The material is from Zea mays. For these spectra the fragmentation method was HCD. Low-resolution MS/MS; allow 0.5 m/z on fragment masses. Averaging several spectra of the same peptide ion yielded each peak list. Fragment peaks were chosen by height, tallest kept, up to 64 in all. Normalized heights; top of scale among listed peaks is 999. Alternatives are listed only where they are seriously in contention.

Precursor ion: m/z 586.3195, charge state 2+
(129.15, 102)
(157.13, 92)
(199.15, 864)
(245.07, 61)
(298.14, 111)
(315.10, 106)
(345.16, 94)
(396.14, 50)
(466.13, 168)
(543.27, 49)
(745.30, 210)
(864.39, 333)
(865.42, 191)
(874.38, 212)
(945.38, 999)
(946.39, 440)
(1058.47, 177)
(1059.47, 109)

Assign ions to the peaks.
345.16: y3, 745.30: y7, 874.38: y8, 945.38: y9, 1058.47: y10, 298.14: b3, 129.15: y1-H2O, 543.27: y5-NH3, 199.15: a2, 946.39: y9 M+1, 1059.47: y10 M+1

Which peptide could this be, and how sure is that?
ILAENAQSTPK
Reliability: 99%
Lower-ranked matches: none found

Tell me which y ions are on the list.
y3, y7, y8, y9 and y10.

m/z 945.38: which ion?
m/z 945.38 is identified as y9, representing the last 9 residues (AENAQSTPK), charge 1+.

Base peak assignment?
The peak at m/z 945.38 comes from y9, that is, the last 9 residues (AENAQSTPK), charge 1+.